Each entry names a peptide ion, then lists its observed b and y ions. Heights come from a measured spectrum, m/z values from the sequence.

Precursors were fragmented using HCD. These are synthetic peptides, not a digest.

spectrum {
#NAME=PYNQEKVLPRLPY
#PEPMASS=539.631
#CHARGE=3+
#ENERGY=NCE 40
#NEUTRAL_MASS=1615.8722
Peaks
{182.08, 29} "y1"
{261.12, 14} "b2"
{279.13, 30} "y2"
{375.17, 18} "b3"
{430.22, 3} "b7^2"
{503.22, 11} "b4"
{548.32, 6} "y4"
{613.34, 5} "b10^2"
{632.27, 12} "b5"
{645.37, 100} "y5"
{678.89, 5} "y11^2"
{758.46, 50} "y6"
{760.36, 4} "b6"
{857.52, 33} "y7"
{859.43, 2} "b7"
{985.62, 12} "y8"
{1114.66, 8} "y9"
{1242.72, 2} "y10"
}

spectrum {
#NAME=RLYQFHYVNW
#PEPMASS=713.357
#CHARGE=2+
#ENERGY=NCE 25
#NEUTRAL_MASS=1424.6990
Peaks
{205.10, 7} "y1"
{319.14, 36} "y2"
{418.21, 7} "y3"
{423.22, 30} "b6^2"
{504.76, 57} "b7^2"
{554.29, 54} "b8^2"
{561.31, 6} "b4"
{581.27, 6} "y4"
{611.31, 100} "b9^2"
{708.38, 12} "b5"
{718.33, 7} "y5"
{845.44, 33} "b6"
{865.40, 5} "y6"
{1008.51, 24} "b7"
{1107.57, 39} "b8"
{1221.62, 4} "b9"
}

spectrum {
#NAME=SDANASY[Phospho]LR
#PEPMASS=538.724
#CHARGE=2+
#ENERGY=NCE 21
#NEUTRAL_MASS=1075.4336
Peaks
{175.12, 5} "y1"
{203.07, 32} "b2"
{274.10, 27} "b3"
{288.20, 9} "y2"
{388.15, 20} "b4"
{402.18, 9} "y6^2"
{437.69, 42} "y7^2"
{459.18, 27} "b5"
{495.21, 6} "y8^2"
{531.23, 24} "y3"
{546.22, 3} "b6"
{618.26, 100} "y4"
{689.30, 73} "y5"
{803.34, 48} "y6"
{874.38, 24} "y7"
}

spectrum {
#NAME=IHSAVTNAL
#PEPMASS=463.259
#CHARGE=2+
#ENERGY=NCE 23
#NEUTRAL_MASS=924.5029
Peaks
{132.10, 56} "y1"
{203.14, 33} "y2"
{251.15, 11} "b2"
{305.17, 6} "b6^2"
{317.18, 3} "y3"
{338.18, 3} "b3"
{362.19, 28} "b7^2"
{397.71, 41} "b8^2"
{409.22, 7} "b4"
{418.23, 6} "y4"
{508.29, 52} "b5"
{609.34, 16} "b6"
{723.38, 100} "b7"
{794.42, 90} "b8"
}

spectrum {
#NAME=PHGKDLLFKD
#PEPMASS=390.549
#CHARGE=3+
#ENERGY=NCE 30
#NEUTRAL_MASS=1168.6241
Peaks
{134.04, 32} "y1"
{235.12, 73} "b2"
{261.65, 6} "y4^2"
{262.14, 100} "y2"
{268.13, 27} "b5^2"
{292.14, 5} "b3"
{324.68, 20} "b6^2"
{381.22, 6} "b7^2"
{409.21, 92} "y3"
{468.26, 14} "y8^2"
{522.29, 42} "y4"
{535.26, 36} "b5"
{536.79, 47} "y9^2"
{635.38, 12} "y5"
{648.35, 18} "b6"
{750.40, 12} "y6"
{761.43, 9} "b7"
{935.52, 7} "y8"
}

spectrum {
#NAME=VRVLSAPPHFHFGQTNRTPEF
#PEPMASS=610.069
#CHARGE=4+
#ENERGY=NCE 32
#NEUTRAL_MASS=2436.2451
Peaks
{166.09, 100} "y1"
{362.23, 9} "b7^2"
{392.18, 8} "y3"
{479.29, 13} "b9^2"
{482.60, 8} "b13^3"
{525.28, 9} "b14^3"
{552.82, 8} "b10^2"
{555.36, 12} "b5"
{621.35, 29} "b11^2"
{626.40, 82} "b6"
{649.01, 8} "b17^3"
{649.33, 17} "y5"
{682.70, 13} "b18^3"
{723.39, 13} "b13^2"
{758.06, 53} "b20^3"
{763.37, 21} "y6"
{787.42, 8} "b14^2"
{809.38, 13} "y13^2"
{857.91, 23} "y14^2"
{864.42, 19} "y7"
{906.43, 10} "y15^2"
{1049.50, 10} "y9"
{1104.63, 8} "b10"
}

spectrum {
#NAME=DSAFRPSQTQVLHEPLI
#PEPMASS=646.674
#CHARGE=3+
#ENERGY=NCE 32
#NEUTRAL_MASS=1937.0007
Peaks
{132.10, 56} "y1"
{203.07, 18} "b2"
{245.19, 10} "y2"
{274.10, 3} "b3"
{342.24, 17} "y3"
{445.21, 4} "b8^2"
{471.28, 3} "y4"
{495.74, 5} "b9^2"
{559.76, 7} "b10^2"
{577.27, 11} "b5"
{608.34, 9} "y5"
{609.30, 8} "b11^2"
{665.84, 3} "b12^2"
{681.37, 2} "y12^2"
{721.42, 8} "y6"
{734.37, 33} "b13^2"
{759.43, 3} "y13^2"
{761.36, 4} "b7"
{798.89, 100} "b14^2"
{820.49, 8} "y7"
{832.96, 14} "y14^2"
{847.42, 54} "b15^2"
{868.48, 12} "y15^2"
{889.42, 13} "b8"
{903.96, 43} "b16^2"
{948.55, 3} "y8"
{990.46, 5} "b9"
{1049.60, 2} "y9"
{1118.52, 6} "b10"
{1217.59, 5} "b11"
{1330.68, 9} "b12"
}

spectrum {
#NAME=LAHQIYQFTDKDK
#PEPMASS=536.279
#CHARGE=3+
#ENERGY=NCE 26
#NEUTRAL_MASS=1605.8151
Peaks
{147.11, 29} "y1"
{185.13, 22} "b2"
{262.14, 6} "y2"
{303.66, 6} "y5^2"
{322.19, 12} "b3"
{377.19, 23} "y6^2"
{390.23, 20} "y3"
{427.73, 29} "b7^2"
{441.22, 10} "y7^2"
{450.25, 23} "b4"
{501.26, 9} "b8^2"
{505.26, 21} "y4"
{522.75, 7} "y8^2"
{563.33, 56} "b5"
{606.31, 65} "y5"
{643.32, 19} "y10^2"
{673.35, 7} "b11^2"
{711.85, 47} "y11^2"
{726.39, 37} "b6"
{730.86, 20} "b12^2"
{747.37, 21} "y12^2"
{753.38, 100} "y6"
{854.45, 23} "b7"
{881.44, 9} "y7"
}